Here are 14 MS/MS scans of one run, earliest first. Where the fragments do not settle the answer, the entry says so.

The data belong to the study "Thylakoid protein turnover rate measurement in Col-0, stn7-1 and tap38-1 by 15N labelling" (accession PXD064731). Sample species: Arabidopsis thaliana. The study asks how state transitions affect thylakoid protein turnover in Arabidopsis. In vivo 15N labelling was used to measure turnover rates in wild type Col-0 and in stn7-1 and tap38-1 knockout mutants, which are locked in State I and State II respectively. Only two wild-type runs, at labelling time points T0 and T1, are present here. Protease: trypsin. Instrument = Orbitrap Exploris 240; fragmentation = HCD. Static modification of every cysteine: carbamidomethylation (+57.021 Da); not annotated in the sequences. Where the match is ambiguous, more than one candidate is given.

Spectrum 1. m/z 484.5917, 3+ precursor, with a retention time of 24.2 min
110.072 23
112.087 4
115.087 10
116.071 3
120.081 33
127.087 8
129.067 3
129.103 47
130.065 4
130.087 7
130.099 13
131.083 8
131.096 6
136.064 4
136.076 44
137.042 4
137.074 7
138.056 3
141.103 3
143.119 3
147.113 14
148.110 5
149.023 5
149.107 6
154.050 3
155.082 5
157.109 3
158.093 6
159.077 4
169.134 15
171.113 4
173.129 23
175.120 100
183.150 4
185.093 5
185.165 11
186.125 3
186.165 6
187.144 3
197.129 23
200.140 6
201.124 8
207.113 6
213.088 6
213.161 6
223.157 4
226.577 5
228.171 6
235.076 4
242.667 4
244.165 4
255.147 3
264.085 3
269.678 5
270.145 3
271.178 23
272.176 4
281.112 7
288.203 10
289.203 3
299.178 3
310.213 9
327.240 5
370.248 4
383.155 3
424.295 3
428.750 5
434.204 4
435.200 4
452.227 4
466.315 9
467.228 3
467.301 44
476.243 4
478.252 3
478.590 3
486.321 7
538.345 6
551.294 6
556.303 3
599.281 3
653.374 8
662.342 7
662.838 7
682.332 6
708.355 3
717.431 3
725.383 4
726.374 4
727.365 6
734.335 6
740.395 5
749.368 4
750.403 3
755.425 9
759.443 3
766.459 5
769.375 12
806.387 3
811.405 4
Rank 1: KPN[+0.9840]GNSSLDHLRI
ID confidence: 0.65
Other possibilities: KPNGN[+0.9840]SSLDHLRI (0.05)
The fragments leave the site open.
Fragment ions, assuming the first: immonium H (110.072), immonium R-NH3 (112.087), y4++ (269.678), y2-NH3+ (271.178), y2+ (288.203), precursor-H2O+++ (478.590), y4+ (538.345), y10++ (556.303), b6+ (599.281), y5+ (653.374), y12++ (662.342), y12++ M+1 (662.838), y6+ (766.459)

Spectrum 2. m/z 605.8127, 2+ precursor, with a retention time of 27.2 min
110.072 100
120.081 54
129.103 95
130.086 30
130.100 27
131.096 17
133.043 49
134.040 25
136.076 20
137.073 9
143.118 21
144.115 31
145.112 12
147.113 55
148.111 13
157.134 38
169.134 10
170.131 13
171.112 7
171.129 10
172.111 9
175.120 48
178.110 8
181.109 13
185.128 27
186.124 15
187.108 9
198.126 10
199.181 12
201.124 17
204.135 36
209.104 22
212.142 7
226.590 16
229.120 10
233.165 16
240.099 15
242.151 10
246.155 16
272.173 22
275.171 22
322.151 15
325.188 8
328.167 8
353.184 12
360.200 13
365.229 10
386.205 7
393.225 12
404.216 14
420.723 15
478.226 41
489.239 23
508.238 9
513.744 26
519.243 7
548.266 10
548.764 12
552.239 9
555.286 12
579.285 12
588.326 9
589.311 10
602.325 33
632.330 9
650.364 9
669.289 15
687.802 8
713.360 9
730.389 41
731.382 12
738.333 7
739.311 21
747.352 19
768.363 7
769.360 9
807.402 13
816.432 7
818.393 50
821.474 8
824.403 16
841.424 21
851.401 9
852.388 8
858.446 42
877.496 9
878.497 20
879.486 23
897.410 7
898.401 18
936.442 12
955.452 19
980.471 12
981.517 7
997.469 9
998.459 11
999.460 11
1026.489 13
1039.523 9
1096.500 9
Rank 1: ALAHADIDEAGK
ID confidence: 0.99
Other possibilities: none found
Modifications: none
Monoisotopic mass: 1209.5990 Da
Error: +9.8 ppm
Backbone bonds with an ion: 10 of 11
Specificity: one end was not made by the enzyme
Fragment ions: immonium H (110.072), y1-H2O+ (129.103), y1-NH3+ (130.086), y1+ (147.113), a2+ (157.134), b2+ (185.128), y2-H2O+ (186.124), y2-NH3+ (187.108), y2+ (204.135), y3+ (275.171), a4+ (365.229), y4-H2O+ (386.205), b4+ (393.225), y4+ (404.216), y9++ (478.226), y10++ (513.744), y5+ (519.243), b6+ (579.285), y6+ (632.330), y7+ (747.352), b8+ (807.402), y8+ (818.393), b9+ (936.442), y9+ (955.452), y10+ (1026.489)

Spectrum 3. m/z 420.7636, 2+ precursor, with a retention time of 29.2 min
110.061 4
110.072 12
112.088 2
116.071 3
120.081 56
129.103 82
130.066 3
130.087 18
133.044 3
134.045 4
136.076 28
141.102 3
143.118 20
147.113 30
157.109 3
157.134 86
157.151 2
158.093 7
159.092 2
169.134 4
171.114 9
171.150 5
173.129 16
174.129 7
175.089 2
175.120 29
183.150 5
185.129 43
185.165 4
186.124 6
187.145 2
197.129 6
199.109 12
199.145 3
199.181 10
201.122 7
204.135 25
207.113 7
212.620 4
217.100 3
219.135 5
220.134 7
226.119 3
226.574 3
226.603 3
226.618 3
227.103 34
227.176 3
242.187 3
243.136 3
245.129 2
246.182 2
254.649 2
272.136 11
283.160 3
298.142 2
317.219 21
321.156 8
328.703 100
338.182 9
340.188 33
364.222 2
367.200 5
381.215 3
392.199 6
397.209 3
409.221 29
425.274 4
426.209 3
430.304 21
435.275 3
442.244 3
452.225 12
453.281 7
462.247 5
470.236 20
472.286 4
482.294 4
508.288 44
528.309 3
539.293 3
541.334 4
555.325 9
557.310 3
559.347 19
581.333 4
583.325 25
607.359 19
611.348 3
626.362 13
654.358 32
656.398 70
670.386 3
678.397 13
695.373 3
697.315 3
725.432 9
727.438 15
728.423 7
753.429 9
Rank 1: IAPEILGK
ID confidence: 0.99
Other possibilities: none found
Modifications: none
Monoisotopic mass: 839.5117 Da
Error: +1.2 ppm
Backbone bonds with an ion: 7 of 7
Specificity: one end was not made by the enzyme
Fragment ions: y1-H2O+ (129.103), y1-NH3+ (130.087), y1+ (147.113), a2+ (157.134), b2+ (185.129), y2-H2O+ (186.124), y2+ (204.135), int. APE (298.142), y3+ (317.219), y6++ (328.703), int. PEI (340.188), y7++ (364.222), y4+ (430.304), y5-H2O+ (541.334), y5+ (559.347), y6+ (656.398), y7+ (727.438)

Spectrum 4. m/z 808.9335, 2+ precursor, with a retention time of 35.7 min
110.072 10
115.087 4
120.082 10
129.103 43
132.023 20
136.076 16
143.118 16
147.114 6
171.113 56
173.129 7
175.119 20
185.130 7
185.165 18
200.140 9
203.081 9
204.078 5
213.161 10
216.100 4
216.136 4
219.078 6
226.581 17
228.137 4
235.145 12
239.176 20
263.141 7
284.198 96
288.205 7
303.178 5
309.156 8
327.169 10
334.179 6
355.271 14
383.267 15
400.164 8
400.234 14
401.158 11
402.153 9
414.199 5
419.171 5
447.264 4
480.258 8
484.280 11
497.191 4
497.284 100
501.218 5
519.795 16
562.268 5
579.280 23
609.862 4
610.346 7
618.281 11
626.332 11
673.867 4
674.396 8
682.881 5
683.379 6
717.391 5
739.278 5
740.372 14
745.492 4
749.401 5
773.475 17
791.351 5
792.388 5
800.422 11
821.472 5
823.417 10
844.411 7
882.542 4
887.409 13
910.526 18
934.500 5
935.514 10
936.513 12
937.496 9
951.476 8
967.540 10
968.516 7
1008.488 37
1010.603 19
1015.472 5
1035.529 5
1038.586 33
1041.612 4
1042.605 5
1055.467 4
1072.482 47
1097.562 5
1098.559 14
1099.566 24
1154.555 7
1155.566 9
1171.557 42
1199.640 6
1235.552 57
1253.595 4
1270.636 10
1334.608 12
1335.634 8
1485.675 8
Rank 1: RGTIVFVHGAPTQSF
ID confidence: 0.50
Other possibilities: none found
Fragment ions: immonium H (110.072), immonium F (120.082), b9++ (484.280), b10++ (519.795), y5+ (579.280), b13-H2O++ (673.867), b6+ (674.396), b13++ (682.881), b13++ M+1 (683.379), b14-H2O++ (717.391), b7+ (773.475), precursor-NH3++ (800.422), y8+ (844.411), b8+ (910.526), b9+ (967.540), b10+ (1038.586)

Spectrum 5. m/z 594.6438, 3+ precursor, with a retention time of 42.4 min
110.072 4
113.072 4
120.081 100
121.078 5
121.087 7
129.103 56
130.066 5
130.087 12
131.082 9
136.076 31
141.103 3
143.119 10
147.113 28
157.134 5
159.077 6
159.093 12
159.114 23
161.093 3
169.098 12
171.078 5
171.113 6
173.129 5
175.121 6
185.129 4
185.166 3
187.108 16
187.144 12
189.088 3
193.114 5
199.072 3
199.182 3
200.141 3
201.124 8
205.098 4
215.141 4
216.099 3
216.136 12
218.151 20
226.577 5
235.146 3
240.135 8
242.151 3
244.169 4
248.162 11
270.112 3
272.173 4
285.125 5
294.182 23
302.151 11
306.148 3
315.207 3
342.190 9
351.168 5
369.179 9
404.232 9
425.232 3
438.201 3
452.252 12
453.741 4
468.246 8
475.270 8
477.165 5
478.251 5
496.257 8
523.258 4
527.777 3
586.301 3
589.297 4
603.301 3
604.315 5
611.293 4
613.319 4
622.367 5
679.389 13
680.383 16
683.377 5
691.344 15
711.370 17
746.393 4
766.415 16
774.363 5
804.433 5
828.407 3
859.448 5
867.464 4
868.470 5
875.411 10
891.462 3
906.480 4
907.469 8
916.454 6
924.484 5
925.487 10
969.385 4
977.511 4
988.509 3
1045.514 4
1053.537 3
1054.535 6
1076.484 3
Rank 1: SKVED[-18.0106]GIFGTSGGIGFTK
ID confidence: 0.70
Other possibilities: SKVE[-18.0106]DGIFGTSGGIGFTK (0.15)
The fragments leave the site open.
Fragment ions, assuming the first: immonium F (120.081), y1-H2O+ (129.103), y1-NH3+ (130.087), y1+ (147.113), b2+ (216.136), y2+ (248.162), int. FGT (306.148), b3+ (315.207), y9-H2O++ (425.232), y4+ (452.252), y10-H2O++ (453.741), b5-H2O+ (523.258), y11-NH3++ (527.777), y6+ (622.367), y7+ (679.389), a7+ (683.377), b7+ (711.370), y8+ (766.415), y9+ (867.464), precursor++ (891.462), y10-H2O+ (906.480), y10-NH3+ (907.469), y10+ (924.484), y11-H2O+ (1053.537), y11-NH3+ (1054.535)

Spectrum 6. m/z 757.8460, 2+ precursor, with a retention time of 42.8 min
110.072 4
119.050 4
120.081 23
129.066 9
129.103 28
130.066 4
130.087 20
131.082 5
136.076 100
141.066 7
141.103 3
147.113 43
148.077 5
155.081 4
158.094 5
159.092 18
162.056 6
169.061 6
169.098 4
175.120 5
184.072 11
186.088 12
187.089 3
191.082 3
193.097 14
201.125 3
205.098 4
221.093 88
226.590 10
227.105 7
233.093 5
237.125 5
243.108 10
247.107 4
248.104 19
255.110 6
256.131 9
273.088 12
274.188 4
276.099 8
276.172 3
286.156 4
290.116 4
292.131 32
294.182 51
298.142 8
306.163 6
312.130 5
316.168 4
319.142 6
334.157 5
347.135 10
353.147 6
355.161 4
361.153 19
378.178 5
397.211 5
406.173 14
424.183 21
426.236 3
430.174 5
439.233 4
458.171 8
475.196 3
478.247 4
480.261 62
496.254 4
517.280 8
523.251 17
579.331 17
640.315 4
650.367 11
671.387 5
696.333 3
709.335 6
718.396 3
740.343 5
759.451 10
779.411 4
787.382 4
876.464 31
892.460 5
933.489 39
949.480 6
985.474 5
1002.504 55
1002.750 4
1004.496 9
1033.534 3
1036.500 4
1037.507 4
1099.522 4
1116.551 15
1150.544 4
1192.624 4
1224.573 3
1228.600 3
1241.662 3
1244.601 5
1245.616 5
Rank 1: YGANCGP[+15.9949]EAVWFK
ID confidence: 0.70
Other possibilities: none found
Fragment ions: immonium F (120.081), int. GA (129.066), y1-H2O+ (129.103), y1-NH3+ (130.087), immonium Y (136.076), y1+ (147.113), int. AN-CO (158.094), immonium W (159.092), int. AN (186.088), int. AN M+1 (187.089), a2+ (193.097), b2+ (221.093), int. GAN (243.108), y2-H2O+ (276.172), int. VW (286.156), b3+ (292.131), y2+ (294.182), int. WF-CO (306.163), int. WF (334.157), a4+ (378.178), b4+ (406.173), y3+ (480.261), y4+ (579.331), y5+ (650.367), y6+ (779.411), y7+ (892.460), y8+ (949.480)

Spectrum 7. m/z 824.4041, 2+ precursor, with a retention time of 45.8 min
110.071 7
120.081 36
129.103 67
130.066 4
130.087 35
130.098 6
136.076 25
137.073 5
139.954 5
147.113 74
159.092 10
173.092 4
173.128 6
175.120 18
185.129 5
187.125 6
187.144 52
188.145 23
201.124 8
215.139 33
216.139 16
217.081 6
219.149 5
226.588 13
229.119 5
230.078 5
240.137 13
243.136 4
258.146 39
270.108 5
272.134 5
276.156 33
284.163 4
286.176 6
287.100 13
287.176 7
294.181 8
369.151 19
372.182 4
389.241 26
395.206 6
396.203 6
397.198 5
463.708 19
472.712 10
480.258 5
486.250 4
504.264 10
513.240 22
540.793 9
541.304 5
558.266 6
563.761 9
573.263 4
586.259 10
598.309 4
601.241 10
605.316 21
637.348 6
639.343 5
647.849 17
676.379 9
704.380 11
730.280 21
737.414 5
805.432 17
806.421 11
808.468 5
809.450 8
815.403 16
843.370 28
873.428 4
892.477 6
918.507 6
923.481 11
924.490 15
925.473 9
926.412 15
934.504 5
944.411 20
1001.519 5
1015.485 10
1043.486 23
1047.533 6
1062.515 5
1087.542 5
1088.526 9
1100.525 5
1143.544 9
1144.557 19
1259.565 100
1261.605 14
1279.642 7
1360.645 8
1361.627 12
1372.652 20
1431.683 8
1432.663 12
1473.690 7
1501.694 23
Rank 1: RN[-17.0265]DTMELTVTDIEK
ID confidence: 0.70
Other possibilities: none found
Fragment ions: y1-H2O+ (129.103), y1-NH3+ (130.087), y1+ (147.113), int. TV-CO (173.128), int. LT-CO (187.144), int. TV (201.124), int. LT (215.139), int. DT (217.081), int. DI (229.119), int. EL (243.136), y2-H2O+ (258.146), y2+ (276.156), b3+ (369.151), y3+ (389.241), b8-H2O++ (463.708), b8++ (472.712), y4-H2O+ (486.250), y4+ (504.264), b9-H2O++ (513.240), b10-H2O++ (563.761), b5+ (601.241), y5+ (605.316), y6+ (704.380), b6+ (730.280), y7+ (805.432), precursor-H2O++ (815.403), b7+ (843.370), y8+ (918.507), b8-H2O+ (926.412), b8+ (944.411), a9+ (1015.485), b9+ (1043.486), b11+ (1259.565), y11+ (1279.642), b12+ (1372.652), y13-H2O+ (1473.690), b13+ (1501.694)

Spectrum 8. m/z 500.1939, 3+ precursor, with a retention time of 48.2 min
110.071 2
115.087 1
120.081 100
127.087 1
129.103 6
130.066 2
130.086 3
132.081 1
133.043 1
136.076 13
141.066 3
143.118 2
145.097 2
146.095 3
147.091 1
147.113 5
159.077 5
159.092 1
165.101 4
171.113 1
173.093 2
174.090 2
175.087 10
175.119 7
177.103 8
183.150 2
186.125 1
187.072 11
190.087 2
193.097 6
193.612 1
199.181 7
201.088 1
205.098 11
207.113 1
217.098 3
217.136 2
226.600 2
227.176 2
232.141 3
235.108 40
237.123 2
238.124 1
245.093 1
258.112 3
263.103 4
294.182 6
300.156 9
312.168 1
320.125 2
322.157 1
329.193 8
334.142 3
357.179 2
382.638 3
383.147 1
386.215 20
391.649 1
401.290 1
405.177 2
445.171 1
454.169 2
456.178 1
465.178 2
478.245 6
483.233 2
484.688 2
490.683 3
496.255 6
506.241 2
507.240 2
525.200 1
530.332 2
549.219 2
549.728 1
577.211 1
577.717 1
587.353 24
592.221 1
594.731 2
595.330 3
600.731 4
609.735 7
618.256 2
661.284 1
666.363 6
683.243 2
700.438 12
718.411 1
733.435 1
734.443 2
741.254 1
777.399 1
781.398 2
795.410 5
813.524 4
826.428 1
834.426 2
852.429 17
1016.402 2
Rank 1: DFGYSFPCDGPGR plus an aluminium ion in place of three protons (+23.958 Da), site not determined
ID confidence: 0.90
Other possibilities: none found
Fragment ions: immonium F (120.081), immonium C(cam) (133.043), immonium Y (136.076), y3++ (165.101), y1+ (175.119), int. FG-CO (177.103), y4++ (193.612), int. FG (205.098), y2+ (232.141), a2+ (235.108), b2-H2O+ (245.093), b2+ (263.103), y3-NH3+ (312.168), b3+ (320.125), y3+ (329.193), y7-H2O++ (382.638), y4+ (386.215), y7++ (391.649), y8-H2O++ (456.178), y8++ (465.178), y5+ (525.200), y11-H2O++ (609.735), y9+ (1016.402)

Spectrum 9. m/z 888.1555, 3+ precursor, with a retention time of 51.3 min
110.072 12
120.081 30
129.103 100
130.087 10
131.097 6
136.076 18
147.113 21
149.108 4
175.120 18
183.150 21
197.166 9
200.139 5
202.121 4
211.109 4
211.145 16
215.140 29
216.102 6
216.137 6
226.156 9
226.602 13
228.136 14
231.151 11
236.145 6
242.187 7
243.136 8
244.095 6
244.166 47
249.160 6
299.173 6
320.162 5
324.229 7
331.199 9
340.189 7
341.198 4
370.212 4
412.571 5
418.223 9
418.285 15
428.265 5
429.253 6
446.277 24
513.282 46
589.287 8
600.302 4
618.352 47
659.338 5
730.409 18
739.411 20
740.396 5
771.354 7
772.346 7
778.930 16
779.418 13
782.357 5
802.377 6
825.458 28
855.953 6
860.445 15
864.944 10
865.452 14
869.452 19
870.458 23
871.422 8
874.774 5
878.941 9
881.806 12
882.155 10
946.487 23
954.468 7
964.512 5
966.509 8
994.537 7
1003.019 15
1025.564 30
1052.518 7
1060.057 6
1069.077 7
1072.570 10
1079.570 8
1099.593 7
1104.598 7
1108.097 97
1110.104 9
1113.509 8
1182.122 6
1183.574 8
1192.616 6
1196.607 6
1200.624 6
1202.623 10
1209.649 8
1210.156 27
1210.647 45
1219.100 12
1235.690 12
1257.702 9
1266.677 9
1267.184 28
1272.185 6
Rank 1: KLGFPILYGDGSRPSVLQSAGVSSPK picked at isotope +2
ID confidence: 0.99
Other possibilities: none found
Modifications: none
Monoisotopic mass: 2659.4334 Da
Backbone bonds with an ion: 13 of 25
Fragment ions: immonium F (120.081), y1-H2O+ (129.103), y1-NH3+ (130.087), immonium Y (136.076), y1+ (147.113), y2-H2O+ (226.156), int. AGV (228.136), b2+ (242.187), y2+ (244.166), int. PIL (324.229), y3+ (331.199), y4+ (418.223), a4+ (418.285), b4-H2O+ (428.265), b4-NH3+ (429.253), b4+ (446.277), int. PILYGD (659.338), y16++ (778.930), y18-H2O++ (855.953), y9+ (860.445), y18++ (864.944), y18++ M+1 (865.452), precursor-NH3+++ (881.806), y19++ (946.487), y20++ (1003.019), b21++ (1072.570), y22-NH3++ (1099.593), b10+ (1104.598), y22++ (1108.097), b24-NH3++ (1200.624), y24++ (1210.156), y24++ M+1 (1210.647), y25++ (1266.677), y25++ M+1 (1267.184)

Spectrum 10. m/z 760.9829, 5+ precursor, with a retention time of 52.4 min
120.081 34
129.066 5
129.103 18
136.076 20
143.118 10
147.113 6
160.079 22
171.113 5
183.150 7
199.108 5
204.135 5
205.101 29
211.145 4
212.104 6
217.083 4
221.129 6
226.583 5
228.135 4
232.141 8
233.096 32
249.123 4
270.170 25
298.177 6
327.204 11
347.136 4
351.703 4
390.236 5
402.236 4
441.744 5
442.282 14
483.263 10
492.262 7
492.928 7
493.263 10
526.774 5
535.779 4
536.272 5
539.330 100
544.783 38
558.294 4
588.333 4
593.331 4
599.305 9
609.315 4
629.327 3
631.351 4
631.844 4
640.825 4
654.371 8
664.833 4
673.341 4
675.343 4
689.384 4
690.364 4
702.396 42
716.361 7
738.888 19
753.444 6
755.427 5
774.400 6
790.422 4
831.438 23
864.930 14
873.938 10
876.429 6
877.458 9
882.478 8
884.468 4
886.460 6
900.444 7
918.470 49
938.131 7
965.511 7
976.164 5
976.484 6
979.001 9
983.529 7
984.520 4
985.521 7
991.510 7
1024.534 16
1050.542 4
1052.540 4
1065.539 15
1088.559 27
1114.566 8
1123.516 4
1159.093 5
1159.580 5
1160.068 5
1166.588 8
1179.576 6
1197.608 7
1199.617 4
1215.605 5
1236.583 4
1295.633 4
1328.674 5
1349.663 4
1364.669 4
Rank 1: GAANFTSQVIIMNHPGQIGN[-17.0265]GYAPVLDCHTSHIAVK
ID confidence: 0.25
Other possibilities: GAANFTSQVIIMN[-17.0265]HPGQIGNGYAPVLDCHTSHIAVK (0.05)
The fragments leave the site open.
Fragment ions, assuming the first: immonium F (120.081), b2+ (129.066), y1-H2O+ (129.103), immonium Y (136.076), y1+ (147.113), y8+++ (298.177), y13+++ (492.928), y13+++ M+1 (493.263), y9++ (526.774), y11++ (640.825), y12++ (690.364), y13++ (738.888), y7+ (755.427), y14++ (774.400), b9+ (876.429), y25+++ (900.444), y26+++ (938.131), y9+ (1052.540), y22++ (1159.093), b12-H2O+ (1215.605)

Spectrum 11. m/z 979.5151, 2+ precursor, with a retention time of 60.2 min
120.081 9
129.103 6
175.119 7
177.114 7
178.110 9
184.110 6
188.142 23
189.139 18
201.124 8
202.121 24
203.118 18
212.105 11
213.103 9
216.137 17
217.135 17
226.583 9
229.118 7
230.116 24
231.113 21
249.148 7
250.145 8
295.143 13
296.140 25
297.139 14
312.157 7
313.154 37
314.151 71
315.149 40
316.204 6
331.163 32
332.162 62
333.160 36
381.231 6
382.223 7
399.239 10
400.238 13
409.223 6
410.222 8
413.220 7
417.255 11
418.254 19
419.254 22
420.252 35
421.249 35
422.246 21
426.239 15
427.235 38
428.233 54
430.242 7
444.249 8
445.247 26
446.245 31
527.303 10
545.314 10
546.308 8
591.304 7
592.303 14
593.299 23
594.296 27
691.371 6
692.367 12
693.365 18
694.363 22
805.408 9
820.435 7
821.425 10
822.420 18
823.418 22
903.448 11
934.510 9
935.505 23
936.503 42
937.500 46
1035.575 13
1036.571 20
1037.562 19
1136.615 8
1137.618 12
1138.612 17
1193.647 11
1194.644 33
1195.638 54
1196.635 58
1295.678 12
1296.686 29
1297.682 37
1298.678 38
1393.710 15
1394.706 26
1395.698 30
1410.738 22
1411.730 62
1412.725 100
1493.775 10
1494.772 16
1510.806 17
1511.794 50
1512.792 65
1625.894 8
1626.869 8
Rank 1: KYPGVFEIVEEGAYSLR picked at isotope +1
ID confidence: 0.50
Other possibilities: none found
Fragment ions: immonium F (120.081), y1+ (175.119), b4-H2O+ (428.233), b4+ (446.245), b5-H2O+ (527.303), b5+ (545.314), b7+ (821.425), b8+ (934.510), b8+ M+1 (935.505), y10+ (1136.615), y10+ M+1 (1137.618), y12-H2O+ (1394.706), y12-NH3+ (1395.698), y12+ (1412.725), y13-H2O+ (1493.775), y13-NH3+ (1494.772), y13+ (1511.794), y13+ M+1 (1512.792)

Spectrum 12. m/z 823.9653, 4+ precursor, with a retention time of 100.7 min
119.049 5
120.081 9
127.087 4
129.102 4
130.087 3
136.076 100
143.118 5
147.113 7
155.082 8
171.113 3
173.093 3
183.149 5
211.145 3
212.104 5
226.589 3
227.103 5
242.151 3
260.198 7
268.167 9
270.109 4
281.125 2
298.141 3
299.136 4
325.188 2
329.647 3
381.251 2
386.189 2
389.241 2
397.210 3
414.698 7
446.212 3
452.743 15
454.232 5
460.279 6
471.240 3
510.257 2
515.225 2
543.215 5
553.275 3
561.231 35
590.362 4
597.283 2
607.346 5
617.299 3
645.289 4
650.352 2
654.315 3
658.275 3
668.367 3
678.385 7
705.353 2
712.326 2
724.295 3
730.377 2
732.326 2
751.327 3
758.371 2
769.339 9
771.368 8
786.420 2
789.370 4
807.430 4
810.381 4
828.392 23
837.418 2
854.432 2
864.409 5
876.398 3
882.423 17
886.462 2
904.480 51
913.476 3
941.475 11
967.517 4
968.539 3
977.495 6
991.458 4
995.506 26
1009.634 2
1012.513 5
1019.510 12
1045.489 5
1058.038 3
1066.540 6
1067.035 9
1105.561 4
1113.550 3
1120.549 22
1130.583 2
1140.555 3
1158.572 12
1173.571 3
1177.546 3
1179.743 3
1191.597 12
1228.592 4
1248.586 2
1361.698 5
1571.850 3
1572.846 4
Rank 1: unidentified

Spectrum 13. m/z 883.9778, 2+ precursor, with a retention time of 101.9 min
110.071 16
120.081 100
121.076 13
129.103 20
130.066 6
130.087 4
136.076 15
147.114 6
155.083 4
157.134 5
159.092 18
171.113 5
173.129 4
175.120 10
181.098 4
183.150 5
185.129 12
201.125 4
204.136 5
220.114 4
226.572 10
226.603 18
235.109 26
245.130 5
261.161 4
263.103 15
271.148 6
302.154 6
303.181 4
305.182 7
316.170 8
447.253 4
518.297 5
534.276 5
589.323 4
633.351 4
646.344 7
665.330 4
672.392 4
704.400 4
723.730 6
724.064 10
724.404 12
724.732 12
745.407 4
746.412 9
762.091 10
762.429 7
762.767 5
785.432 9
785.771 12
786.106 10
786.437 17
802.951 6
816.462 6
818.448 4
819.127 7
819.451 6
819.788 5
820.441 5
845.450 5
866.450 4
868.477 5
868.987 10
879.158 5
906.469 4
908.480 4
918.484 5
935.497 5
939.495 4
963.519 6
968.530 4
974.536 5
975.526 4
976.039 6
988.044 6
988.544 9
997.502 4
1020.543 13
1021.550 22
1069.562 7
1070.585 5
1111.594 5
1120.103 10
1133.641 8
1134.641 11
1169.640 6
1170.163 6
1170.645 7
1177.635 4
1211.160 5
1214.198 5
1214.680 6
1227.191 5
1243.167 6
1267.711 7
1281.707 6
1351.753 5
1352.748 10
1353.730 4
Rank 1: LAMVAFLGFAVQAAATGK picked at isotope +1
ID confidence: 0.80
Other possibilities: none found
Fragment ions: immonium F (120.081), y1-H2O+ (129.103), y1-NH3+ (130.087), y1+ (147.114), a2+ (157.134), b2+ (185.129), y2+ (204.136), int. AMV (302.154), y3+ (305.182), b3+ (316.170), y5+ (447.253), y6+ (518.297), b6+ (633.351), y7+ (646.344), y8+ (745.407), y8+ M+1 (746.412), b8-H2O+ (785.432), b8-H2O+ M+1 (786.437), y9+ (816.462), y17-NH3++ (818.448), y10+ (963.519), y11+ (1020.543), b10+ (1021.550), y12+ (1133.641), y12+ M+1 (1134.641), y14+ (1351.753), y14+ M+1 (1352.748)

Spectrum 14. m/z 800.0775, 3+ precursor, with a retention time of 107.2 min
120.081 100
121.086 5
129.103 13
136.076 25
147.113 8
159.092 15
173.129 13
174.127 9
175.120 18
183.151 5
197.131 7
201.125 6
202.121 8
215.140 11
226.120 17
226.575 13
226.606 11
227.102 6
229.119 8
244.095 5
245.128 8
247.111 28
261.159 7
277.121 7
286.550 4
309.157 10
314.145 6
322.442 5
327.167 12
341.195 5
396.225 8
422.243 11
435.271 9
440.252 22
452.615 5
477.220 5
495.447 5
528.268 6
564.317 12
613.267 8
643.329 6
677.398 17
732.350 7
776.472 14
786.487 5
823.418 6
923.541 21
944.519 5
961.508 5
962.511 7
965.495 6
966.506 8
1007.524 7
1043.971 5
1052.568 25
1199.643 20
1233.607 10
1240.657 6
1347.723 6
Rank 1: PQTIPTDGQNFFEFVLEFIR
ID confidence: 0.99
Other possibilities: none found
Modifications: none
Monoisotopic mass: 2397.2005 Da
Error: +4.2 ppm
Backbone bonds with an ion: 12 of 19
Specificity: one end was not made by the enzyme
Fragment ions: immonium F (120.081), y1+ (175.120), int. TI-H2O (197.131), int. TI (215.140), b2+ (226.120), int. FI (261.159), int. FE (277.121), b3-H2O+ (309.157), b3+ (327.167), b4-H2O+ (422.243), y3+ (435.271), b4+ (440.252), y4+ (564.317), y5+ (677.398), y6+ (776.472), y13++ (823.418), y7+ (923.541), y8+ (1052.568), y9+ (1199.643)